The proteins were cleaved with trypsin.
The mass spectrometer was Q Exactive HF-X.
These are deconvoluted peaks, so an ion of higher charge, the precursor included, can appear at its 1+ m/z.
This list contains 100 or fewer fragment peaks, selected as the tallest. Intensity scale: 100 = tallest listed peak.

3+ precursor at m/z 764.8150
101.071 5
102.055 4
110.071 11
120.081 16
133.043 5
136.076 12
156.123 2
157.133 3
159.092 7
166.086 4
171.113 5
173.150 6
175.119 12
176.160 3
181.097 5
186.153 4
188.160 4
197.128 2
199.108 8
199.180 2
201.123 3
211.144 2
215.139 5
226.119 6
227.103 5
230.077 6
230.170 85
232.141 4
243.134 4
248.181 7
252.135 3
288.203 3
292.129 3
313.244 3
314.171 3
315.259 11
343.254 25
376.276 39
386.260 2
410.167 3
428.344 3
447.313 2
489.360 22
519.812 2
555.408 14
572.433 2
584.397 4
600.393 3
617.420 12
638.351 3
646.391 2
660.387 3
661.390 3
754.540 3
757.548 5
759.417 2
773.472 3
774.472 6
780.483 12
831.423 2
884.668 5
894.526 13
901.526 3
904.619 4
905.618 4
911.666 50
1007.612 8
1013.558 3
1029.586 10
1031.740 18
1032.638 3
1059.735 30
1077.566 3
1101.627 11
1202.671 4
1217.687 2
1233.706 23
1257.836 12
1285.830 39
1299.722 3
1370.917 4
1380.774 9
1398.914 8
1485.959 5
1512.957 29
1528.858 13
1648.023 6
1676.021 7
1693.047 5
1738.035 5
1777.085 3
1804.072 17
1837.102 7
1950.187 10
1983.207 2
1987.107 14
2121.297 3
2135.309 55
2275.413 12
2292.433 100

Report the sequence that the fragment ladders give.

The precursor has m/z 764.8150 and charge 3+, which gives a neutral mass of 2291.423 Da.

Series: y; read from: C-terminus; start: water plus a proton (19.018):
y1 376.276: +357.258 = K(+229.16)
y2 489.360: +113.084 = L/I
y3 617.420: +128.060 = Q
y4 780.483: +163.063 = Y
y5 894.526: +114.043 = N
y6 1007.612: +113.086 = L/I
y8 1233.706: +226.094 = a gap that may be E + P (this step gives no order)
y9 1380.774: +147.068 = F
y10 1738.035: +357.261 = K(+229.16)
y11 1837.102: +99.067 = V
y12 1950.187: +113.085 = L/I
Difference between MH+ and the last y ion: 342.24 = L/I with the terminal +229.16

We read the b series from the N-terminus, starting from a proton (1.007):
b1 343.254: +342.247 = L/I with the terminal +229.16
b3 555.408: +212.154 = a gap that may be L/I + V (this step gives no order)
b5 1059.735: +504.327 = a gap that may be F + K(+229.16) (this step gives no order)
b7 1285.830: +226.095 = a gap that may be E + P (this step gives no order)
b8 1398.914: +113.084 = L/I
b9 1512.957: +114.043 = N
b10 1676.021: +163.064 = Y
b11 1804.072: +128.051 = Q
Difference between MH+ less water and the last b ion: 470.35 = a gap that may be K(+229.16) + L/I (this step gives no order)

The steps fix (tmt)-LLVK(tmt)F{226.095}LNYQLK(tmt), where a mass stands for residues that they leave open. Leu and Ile weigh the same, so both are written L.

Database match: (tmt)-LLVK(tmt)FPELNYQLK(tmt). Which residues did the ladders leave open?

Gap 226.095 -> PE (226.095)
The peptide's calculated mass is 2291.423 Da.

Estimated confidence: very high
Fragment matches: 2292.433 (precursor), 230.170 (cleaved tag), 376.276 (y1), 1285.830 (b7), 1059.735 (b5), 1512.957 (b9), 343.254 (b1), 1233.706 (y8), 489.360 (y2), 1031.740 (a5), 1804.072 (b11), 120.081 (imm F), 555.408 (b3), 894.526 (y5), 780.483 (y4), 1257.836 (a7), 136.076 (imm Y), 617.420 (y3), 315.259 (a1), 1950.187 (y12), 1380.774 (y9), 1007.612 (y6), 1398.914 (b8), 1676.021 (b10), 1837.102 (y11), 1648.023 (a10), 101.071 (imm Q), 1738.035 (y10), 102.055 (imm E), 1370.917 (a8), 600.393 (y3-NH3), 428.344 (a2)